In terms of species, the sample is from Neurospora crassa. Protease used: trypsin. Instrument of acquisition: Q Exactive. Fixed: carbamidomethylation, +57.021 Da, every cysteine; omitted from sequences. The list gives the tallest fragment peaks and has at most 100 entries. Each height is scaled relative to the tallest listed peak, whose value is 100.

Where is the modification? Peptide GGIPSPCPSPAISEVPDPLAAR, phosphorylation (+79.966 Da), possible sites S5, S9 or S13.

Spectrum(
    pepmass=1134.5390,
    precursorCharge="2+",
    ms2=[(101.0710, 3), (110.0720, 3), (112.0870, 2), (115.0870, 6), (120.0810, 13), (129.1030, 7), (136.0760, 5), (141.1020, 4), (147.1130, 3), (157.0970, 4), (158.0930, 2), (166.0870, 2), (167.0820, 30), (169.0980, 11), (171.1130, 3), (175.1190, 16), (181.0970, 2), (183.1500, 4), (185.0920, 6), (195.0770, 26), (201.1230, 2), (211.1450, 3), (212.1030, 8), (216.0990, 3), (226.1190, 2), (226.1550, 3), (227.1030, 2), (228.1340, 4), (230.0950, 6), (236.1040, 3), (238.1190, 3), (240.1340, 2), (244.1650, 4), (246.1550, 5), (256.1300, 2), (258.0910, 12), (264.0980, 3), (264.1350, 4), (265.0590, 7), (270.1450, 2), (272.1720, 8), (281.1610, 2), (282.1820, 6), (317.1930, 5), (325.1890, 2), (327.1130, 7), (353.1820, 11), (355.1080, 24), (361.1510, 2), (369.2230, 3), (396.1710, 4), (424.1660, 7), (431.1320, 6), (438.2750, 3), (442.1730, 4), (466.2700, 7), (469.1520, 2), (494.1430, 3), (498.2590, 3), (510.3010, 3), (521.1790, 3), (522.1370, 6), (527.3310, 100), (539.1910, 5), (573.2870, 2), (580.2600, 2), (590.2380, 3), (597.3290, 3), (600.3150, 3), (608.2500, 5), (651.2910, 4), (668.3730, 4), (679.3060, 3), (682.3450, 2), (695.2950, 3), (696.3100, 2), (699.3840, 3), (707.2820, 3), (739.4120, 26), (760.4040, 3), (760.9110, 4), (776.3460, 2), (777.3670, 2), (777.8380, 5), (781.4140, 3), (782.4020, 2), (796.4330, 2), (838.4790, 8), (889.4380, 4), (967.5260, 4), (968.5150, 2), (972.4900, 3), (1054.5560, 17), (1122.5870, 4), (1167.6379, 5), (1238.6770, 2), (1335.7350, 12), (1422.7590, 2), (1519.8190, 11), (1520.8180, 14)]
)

Placement on S5 fits y_15++ at 760.4040, y_14 at 1422.7590 and y_15 at 1519.8190; placement on S9 does not. S5 fits y_10 at 1054.5560, y_13 at 1335.7350 and y_15 at 1519.8190; the alternative, S13, fails to. The modification is assigned to S5: GGIPS[+79.9663]PCPSPAISEVPDPLAAR.

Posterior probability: 0.99
Peak identities: 175.1190: y_1 | 246.1550: y_2 | 317.1930: y_3 | 527.3310: y_5 | 739.4120: y_7 | 838.4790: y_8 | 967.5260: y_9 | 1054.5560: y_10 | 1167.6379: y_11 | 1238.6770: y_12 | 1335.7350: y_13 | 668.3730: y_13++ | 1422.7590: y_14 | 1519.8190: y_15 | 760.4040: y_15++ | 228.1340: b_3 | 325.1890: b_4 | 158.0930: y_1-NH3 | 510.3010: y_5-NH3 | 651.2910: b_7-H3PO4 | 238.1190: SPA-H2O internal | 256.1300: SPA internal | 282.1820: PAI internal | 353.1820: PSPA internal | 442.1730: PCPS internal | 466.2700: PSPAI internal | 498.2590: PAISE internal | 597.3290: PAISEV internal | 112.0870: immonium R-NH3 | 760.9110: y_15++ 13C | 1520.8180: y_15 13C